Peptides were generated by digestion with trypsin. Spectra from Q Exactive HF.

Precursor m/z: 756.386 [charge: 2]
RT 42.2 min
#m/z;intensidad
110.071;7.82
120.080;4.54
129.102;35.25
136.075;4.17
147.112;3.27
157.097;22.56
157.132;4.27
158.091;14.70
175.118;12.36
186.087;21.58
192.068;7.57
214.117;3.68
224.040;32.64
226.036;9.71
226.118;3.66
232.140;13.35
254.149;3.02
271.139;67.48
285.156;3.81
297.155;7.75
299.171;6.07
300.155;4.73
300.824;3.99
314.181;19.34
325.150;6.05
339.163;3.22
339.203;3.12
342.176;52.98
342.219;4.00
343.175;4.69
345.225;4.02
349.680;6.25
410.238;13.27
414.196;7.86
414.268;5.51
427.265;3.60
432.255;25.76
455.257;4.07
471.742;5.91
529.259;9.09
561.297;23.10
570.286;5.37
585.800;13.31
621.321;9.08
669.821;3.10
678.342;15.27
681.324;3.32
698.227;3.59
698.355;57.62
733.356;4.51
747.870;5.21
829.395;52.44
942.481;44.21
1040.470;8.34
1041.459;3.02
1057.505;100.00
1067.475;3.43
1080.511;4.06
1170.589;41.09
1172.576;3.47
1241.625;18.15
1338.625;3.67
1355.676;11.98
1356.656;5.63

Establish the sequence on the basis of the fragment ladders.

With a charge of 2+, the precursor at m/z 756.386 amounts to 1510.757 Da as a neutral molecule.

From the C-terminus, the y series, with water plus one proton (19.018) as its origin:
y1 175.118: +156.100 = R
y2 232.140: +57.022 = G
y3 345.225: +113.085 = L/I
y4 432.255: +87.030 = S
y5 561.297: +129.042 = E
y6 698.355: +137.058 = H
y7 829.395: +131.040 = M
y8 942.481: +113.086 = L/I
y9 1057.505: +115.024 = D
y10 1170.589: +113.084 = L/I
y11 1241.625: +71.036 = A
y12 1355.676: +114.051 = N
From the final y ion to the whole peptide (MH+): 156.09 = a gap that could be R, or G + V

For the b series, read from the N-terminus and start from a proton (1.007):
b? 157.097: +156.090 = a gap that could be R, or G + V
b? 271.139: +114.042 = N
b? 342.176: +71.037 = A
b? 455.257: +113.081 = L/I
b? 570.286: +115.029 = D
b? 1080.511: +510.225 = an unresolved gap

Sequence with mass gaps: (156.090 Da)NALDLMHESLGR. Leu and Ile weigh the same, so both are written L.

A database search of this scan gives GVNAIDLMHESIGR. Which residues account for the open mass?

156.090 = GV (calculated 156.090)
Whole peptide: calculated 1510.756 Da, measured 1510.757.

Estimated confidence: 99%
What each peak is: 1057.505 (y9), 271.139 (b3), 698.355 (y6), 342.176 (b4), 829.395 (y7), 942.481 (y8), 1170.589 (y10), 129.102 (a2), 432.255 (y4), 561.297 (y5), 157.097 (b2), 186.087 (NA internal), 314.181 (a4), 1241.625 (y11), 678.342 (y12^2), 158.091 (y1-NH3), 232.140 (y2), 585.800 (y10^2), 175.118 (y1), 1355.676 (y12), 529.259 (y9^2), 621.321 (y11^2), 1040.470 (y9-NH3), 414.196 (NAID internal), 110.071 (imm. H), 299.171 (NAI internal), 325.150 (b4-NH3), 471.742 (y8^2), 570.286 (b6), 747.870 (prec-NH3^2), 300.155 (AID internal), 455.257 (b5), 1080.511 (b10), 345.225 (y3), 285.156 (VNA internal), 214.117 (VN internal), 427.265 (a5), 681.324 (y6-NH3), 669.821 (y12-NH3^2)